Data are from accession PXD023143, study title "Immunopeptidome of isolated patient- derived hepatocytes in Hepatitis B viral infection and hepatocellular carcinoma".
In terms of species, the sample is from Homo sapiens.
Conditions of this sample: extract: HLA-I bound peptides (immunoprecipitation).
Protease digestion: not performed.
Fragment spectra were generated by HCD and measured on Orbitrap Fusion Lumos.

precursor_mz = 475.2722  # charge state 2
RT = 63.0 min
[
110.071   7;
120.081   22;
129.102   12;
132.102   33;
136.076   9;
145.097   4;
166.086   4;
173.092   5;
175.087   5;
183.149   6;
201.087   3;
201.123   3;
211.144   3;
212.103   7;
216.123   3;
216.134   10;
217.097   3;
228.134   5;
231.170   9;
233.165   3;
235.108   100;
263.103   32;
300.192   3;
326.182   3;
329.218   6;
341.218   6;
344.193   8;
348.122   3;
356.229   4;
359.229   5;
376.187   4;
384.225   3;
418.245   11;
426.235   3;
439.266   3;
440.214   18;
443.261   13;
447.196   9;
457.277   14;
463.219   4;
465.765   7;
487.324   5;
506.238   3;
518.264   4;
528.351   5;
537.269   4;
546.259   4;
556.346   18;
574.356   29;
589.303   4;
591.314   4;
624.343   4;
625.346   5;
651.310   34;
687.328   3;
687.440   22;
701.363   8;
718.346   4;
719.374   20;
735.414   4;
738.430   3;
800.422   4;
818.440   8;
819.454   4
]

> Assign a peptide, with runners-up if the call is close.
DFISKQVL
Confidence in the match: 99%

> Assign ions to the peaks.
235.108: a2; 132.102: y1; 263.103: b2; 574.356: y5; 687.440: y6; 120.081: F immonium; 719.374: b6; 556.346: y5-H2O; 457.277: int(ISKQ); 443.261: int(SKQV); 216.134: int(SK); 231.170: y2; 701.363: b6-H2O; 344.193: int(SKQ); 818.440: b7; 341.218: y3-H2O; 329.218: int(ISK); 359.229: y3; 228.134: int(QV); 487.324: y4; 463.219: b4; 591.314: b5; 376.187: b3; 356.229: int(KQV); 201.123: int(IS); 326.182: int(SKQ-H2O)

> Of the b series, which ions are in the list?
b2, b3, b4, b5, b6 and b7.

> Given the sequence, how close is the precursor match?
From the calculated m/z, 475.2713, an error of +1.9 ppm follows.

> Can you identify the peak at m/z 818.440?
m/z 818.440 represents b7, namely the first 7 residues (DFISKQV), charge 1+.